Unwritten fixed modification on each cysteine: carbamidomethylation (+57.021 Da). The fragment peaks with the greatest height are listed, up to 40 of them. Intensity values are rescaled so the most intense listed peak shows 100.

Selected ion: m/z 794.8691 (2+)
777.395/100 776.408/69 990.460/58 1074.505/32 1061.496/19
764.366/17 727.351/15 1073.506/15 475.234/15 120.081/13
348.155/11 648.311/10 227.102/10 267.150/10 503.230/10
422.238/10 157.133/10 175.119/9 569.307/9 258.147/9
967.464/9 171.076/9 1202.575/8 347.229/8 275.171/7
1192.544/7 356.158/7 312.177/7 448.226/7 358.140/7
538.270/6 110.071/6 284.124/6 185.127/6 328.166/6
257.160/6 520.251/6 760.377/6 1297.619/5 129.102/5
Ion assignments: y1 (175.12) | y2 (312.18) | y4 (538.27) | y6 (764.37) | y8 (990.46) | y9 (1061.50) | y10 (1192.54) | internal GPE (284.12) | internal PEM (358.14) | imm H (110.07)
Candidate: LGPEMAPEPEPEHR
Confidence: 90%
Close rivals: none
Formula: C68H105N19O23S
Theoretical neutral mass: 1587.7351 Da
Precursor error: -7.2 ppm
Share of listed intensity explained: 25%
Cleavages seen: 7 of 13
Source protein: Family with sequence similarity 83 member H (FAM83H, A0A3Q1M4P9)
Position in protein: 748-761
Organism: Bos taurus

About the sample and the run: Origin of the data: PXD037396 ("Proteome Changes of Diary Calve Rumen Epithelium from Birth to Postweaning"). Material from Bos taurus was analysed. The sample: strain: Holstein; material: rumen epithelium. The proteins underwent trypsin digestion. The instrument was Q Exactive HF, and the fragmentation method was HCD.